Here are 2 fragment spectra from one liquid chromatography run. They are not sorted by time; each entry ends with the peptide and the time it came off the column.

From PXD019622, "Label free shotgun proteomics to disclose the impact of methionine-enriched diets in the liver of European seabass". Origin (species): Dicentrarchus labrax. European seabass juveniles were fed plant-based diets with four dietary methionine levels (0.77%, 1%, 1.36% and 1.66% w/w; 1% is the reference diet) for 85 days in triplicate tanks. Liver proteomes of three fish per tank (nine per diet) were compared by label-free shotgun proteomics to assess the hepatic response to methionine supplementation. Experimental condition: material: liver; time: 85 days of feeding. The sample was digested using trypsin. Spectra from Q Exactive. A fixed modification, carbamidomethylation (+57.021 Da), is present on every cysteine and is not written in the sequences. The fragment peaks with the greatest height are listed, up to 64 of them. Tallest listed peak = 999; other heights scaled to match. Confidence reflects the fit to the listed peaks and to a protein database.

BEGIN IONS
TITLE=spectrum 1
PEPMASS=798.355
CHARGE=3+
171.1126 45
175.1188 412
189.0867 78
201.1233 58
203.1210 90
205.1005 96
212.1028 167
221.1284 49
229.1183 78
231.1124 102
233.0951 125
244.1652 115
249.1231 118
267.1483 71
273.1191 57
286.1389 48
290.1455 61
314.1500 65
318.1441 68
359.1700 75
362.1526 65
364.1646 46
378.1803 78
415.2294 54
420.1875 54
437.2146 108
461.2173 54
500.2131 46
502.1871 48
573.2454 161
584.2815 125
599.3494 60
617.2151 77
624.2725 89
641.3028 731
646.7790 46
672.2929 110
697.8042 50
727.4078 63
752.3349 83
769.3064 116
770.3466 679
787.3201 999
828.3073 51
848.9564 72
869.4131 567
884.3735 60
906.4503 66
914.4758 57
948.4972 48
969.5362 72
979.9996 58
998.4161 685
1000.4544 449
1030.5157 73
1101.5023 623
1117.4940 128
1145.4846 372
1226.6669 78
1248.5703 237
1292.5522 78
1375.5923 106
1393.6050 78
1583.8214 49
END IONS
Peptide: AVDRDDDPNFFTMVEGFFDR
Estimated confidence: 99%
Other possibilities: none in contention
Peak labels:
b2: 171.1126
y1: 175.1188
int(VE-CO): 201.1233
int(TM-CO): 205.1005
int(PN): 212.1028
int(FT-CO): 221.1284
int(VE): 229.1183
int(FT-H2O): 231.1124
int(TM): 233.0951
int(FT): 249.1231
y2-NH3: 273.1191
b3: 286.1389
y2: 290.1455
int(PNF): 359.1700
y3-NH3: 420.1875
y3: 437.2146
int(DRDD): 502.1871
b10++: 573.2454
y4: 584.2815
y5-NH3: 624.2725
y5: 641.3028
b11++: 646.7790
b6: 672.2929
y6-H2O: 752.3349
b7-H2O: 769.3064
y6: 770.3466
b7: 787.3201
y7: 869.4131
b8: 884.3735
b9: 998.4161
y8: 1000.4544
y9: 1101.5023
a10: 1117.4940
b10: 1145.4846
y10: 1248.5703
b11: 1292.5522
b12-H2O: 1375.5923
b12: 1393.6050
Retention time: 148.4 min

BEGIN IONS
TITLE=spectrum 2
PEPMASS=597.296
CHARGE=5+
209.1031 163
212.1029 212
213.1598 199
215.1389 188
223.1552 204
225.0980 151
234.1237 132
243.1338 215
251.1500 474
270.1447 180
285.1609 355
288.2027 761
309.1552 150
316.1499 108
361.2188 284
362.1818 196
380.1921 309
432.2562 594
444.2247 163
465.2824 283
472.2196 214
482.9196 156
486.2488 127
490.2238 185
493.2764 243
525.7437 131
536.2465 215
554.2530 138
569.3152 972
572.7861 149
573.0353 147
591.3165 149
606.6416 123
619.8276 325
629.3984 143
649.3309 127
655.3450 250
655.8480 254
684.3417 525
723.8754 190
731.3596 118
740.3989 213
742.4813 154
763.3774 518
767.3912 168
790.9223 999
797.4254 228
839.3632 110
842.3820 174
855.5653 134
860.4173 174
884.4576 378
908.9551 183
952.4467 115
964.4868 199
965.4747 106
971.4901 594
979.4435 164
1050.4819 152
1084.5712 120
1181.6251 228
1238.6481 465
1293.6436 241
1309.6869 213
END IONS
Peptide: SDLELHPPNYPWSHAGPLSSLDHASVR
Estimated confidence: 99%
Other possibilities: none in contention
Peak labels:
int(HA): 209.1031
int(PN): 212.1029
int(LE-CO): 215.1389
int(LH-CO): 223.1552
int(SH): 225.0980
int(LE): 243.1338
int(LH): 251.1500
y5++: 285.1609
int(PPN): 309.1552
b3: 316.1499
y3: 361.2188
int(ELH-H2O): 362.1818
int(ELH): 380.1921
y4: 432.2562
int(PPNY): 472.2196
y14+++: 482.9196
y9++: 486.2488
int(LELH): 493.2764
y5: 569.3152
y11++: 591.3165
y12++: 619.8276
y13++: 655.3450
y13++ iso1: 655.8480
y6: 684.3417
y14++: 723.8754
y21+++: 763.3774
y15++: 767.3912
y7: 797.4254
y8: 884.4576
y17++: 908.9551
y9: 971.4901
y10: 1084.5712
y11: 1181.6251
y12: 1238.6481
y13: 1309.6869
Retention time: 96.7 min